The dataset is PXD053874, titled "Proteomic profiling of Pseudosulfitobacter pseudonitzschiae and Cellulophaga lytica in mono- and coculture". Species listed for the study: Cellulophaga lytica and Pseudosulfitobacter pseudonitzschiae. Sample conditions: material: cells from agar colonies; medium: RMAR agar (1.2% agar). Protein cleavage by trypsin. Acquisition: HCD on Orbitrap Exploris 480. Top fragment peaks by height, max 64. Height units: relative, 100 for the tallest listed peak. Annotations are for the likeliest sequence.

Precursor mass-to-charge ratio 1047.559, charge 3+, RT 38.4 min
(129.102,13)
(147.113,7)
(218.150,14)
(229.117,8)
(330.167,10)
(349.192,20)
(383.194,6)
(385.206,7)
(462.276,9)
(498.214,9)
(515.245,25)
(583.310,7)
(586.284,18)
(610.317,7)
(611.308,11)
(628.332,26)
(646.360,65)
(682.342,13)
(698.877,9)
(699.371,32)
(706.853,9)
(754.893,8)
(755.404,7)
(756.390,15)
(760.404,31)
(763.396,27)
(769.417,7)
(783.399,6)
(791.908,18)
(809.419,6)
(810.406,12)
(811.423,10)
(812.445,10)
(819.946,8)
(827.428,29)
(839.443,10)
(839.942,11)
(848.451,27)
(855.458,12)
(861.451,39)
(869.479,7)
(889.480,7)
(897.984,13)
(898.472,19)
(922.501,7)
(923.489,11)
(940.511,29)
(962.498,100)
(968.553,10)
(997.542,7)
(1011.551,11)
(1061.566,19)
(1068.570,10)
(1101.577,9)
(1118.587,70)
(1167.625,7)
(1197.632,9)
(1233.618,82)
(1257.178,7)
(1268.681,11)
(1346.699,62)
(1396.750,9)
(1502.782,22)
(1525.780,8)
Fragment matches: 147.11 is y1, 218.15 is y2, 349.19 is y3, 462.28 is y4, 646.36 is y6, 760.40 is y7, 861.45 is y8, 962.50 is y9, 1061.57 is y10, 1118.59 is y11, 1233.62 is y12, 1346.70 is y13, 1502.78 is y15, 1257.18 is y24(2+), 229.12 is b2, 330.17 is b3, 515.25 is b5, 628.33 is b6, 699.37 is b7, 827.43 is b8, 940.51 is b9, 1268.68 is b12, 1396.75 is b13, 698.88 is b13(2+), 1525.78 is b14, 763.40 is b14(2+), 819.95 is b15(2+), 848.45 is b16(2+), 897.98 is b17(2+), 129.10 is y1-H2O, 383.19 is b4-H2O, 498.21 is b5-NH3, 610.32 is b6-H2O, 611.31 is b6-NH3, 682.34 is b7-NH3, 809.42 is b8-H2O, 810.41 is b8-NH3, 922.50 is b9-H2O, 923.49 is b9-NH3, 754.89 is b14-NH3(2+), 811.42 is b15-NH3(2+), 839.44 is b16-H2O(2+), 839.94 is b16-NH3(2+), 889.48 is b17-NH3(2+), 385.21 is int. GVLD
Call: IDTANLAQIKEAQELGVLDGVTTNPSLMAK (prob. 99%)
PTMs: none; Molecular formula: C135H230N36O47S; Calculated mass: 3139.6435 Da; Explained intensity: 83%; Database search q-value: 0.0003; From protein: Probable transaldolase (tal, F0R9Y7); Position in protein: 5-34; Protein's organism: Cellulophaga lytica; Neutral mass: 3139.655 Da; Termini: one end was not made by the enzyme